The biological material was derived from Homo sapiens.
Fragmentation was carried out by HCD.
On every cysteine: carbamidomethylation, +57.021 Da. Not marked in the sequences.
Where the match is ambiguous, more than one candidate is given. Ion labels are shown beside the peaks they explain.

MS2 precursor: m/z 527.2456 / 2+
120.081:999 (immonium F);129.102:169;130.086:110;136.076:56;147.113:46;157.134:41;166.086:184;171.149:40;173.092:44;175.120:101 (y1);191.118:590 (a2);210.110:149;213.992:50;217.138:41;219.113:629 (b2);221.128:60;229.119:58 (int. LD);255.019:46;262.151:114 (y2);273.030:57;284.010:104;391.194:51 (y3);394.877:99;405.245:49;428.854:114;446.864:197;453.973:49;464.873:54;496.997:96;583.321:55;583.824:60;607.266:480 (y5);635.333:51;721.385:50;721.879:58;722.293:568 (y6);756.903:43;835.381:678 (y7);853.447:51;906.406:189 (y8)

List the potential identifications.
  FALDSEESR (0.99)

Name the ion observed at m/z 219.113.
The peak at m/z 219.113 comes from b2, that is, the first 2 residues (FA), charge 1+.